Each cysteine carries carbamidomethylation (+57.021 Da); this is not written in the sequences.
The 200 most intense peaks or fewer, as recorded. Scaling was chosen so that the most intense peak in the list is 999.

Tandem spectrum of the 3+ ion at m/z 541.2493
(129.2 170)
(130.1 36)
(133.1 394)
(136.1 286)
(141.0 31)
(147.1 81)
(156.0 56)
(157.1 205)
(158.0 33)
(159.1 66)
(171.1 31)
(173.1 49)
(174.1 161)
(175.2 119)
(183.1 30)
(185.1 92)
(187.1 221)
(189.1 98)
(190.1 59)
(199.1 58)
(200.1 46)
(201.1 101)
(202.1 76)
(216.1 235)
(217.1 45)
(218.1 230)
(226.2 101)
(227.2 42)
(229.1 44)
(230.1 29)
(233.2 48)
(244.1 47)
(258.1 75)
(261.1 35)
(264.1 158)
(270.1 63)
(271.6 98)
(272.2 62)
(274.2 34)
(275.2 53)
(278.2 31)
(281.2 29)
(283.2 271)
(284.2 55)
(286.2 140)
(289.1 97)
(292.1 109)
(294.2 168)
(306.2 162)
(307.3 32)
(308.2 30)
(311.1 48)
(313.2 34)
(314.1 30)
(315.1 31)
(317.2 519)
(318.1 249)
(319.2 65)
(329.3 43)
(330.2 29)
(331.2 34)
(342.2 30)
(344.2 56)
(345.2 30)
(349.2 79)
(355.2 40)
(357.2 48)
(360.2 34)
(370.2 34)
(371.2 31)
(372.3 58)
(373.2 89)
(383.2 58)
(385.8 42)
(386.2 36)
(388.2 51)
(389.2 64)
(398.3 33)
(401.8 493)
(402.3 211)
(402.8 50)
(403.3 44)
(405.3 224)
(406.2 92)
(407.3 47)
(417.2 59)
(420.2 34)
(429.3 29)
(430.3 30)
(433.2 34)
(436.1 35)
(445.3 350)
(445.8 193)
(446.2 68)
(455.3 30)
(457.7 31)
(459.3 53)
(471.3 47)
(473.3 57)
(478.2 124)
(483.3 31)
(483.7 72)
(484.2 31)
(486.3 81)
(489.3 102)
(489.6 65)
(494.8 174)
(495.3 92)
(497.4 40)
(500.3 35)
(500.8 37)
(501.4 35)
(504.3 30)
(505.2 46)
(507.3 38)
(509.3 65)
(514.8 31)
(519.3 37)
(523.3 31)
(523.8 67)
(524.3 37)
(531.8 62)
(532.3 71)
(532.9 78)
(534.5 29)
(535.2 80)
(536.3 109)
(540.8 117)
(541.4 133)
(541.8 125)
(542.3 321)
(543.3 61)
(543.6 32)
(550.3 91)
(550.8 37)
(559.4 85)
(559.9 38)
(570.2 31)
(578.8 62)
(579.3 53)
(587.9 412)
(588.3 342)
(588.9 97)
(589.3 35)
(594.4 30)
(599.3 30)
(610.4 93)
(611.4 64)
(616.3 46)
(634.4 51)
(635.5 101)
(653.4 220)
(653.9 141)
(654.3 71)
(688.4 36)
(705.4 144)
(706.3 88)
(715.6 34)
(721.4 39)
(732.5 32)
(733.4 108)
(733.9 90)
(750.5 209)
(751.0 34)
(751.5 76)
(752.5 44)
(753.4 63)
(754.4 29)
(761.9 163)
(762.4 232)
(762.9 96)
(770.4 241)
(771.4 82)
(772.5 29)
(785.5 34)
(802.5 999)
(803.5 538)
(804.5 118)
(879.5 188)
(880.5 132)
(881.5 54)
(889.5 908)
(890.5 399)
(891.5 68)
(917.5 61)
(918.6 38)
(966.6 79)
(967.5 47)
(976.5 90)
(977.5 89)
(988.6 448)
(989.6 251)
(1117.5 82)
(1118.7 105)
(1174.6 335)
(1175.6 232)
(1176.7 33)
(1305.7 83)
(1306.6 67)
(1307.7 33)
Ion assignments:
y1	175.2
y2	306.2
y3	405.3
y5	705.4
y6	802.5
y7	889.5
y7++	445.3
y8	988.6
y8++	494.8
y9	1117.5
y9++	559.4
y10	1174.6
y10++	587.9
y11	1305.7
y11++	653.4
y13++	761.9
b3	317.2
b5	505.2
b6	634.4
b9	917.5
a2	129.2
b2 or y1-H2O	157.1
a3 or y2-NH3	289.1
b8-H2O++ or y6++	401.8
b7 or y12++	733.4
immonium Y	136.1
y6 isotope	803.5
y7 isotope	890.5
b9 isotope	918.6
y8 isotope	989.6
y10 isotope	1175.6
y11 isotope	1306.6
Call: VGCMGEVSPYHVMR
Confidence: high, 99%
Competing matches: none
Monoisotopic mass: 1620.7211 Da | Error: +3.1 ppm | Matched intensity: 40% | Bonds covered: 11 of 13 | Order not fixed by the main ion series: G2-C3, Y10-H11

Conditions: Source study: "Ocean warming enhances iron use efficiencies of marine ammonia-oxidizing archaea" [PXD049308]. The sample originates from Nitrosopumilus maritimus SCM1. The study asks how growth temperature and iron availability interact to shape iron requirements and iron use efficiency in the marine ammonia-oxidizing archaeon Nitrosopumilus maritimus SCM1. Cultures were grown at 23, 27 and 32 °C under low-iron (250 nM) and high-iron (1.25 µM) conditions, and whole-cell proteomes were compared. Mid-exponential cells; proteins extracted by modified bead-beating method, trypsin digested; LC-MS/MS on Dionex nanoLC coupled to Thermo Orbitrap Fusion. Conditions of this sample: strain: SCM1; material: whole cells; medium: trace metal clean medium with 1 mM ammonia. Digest: trypsin. Source instrument: Orbitrap Fusion. Fragment masses are of low resolution, good to about 0.5 m/z.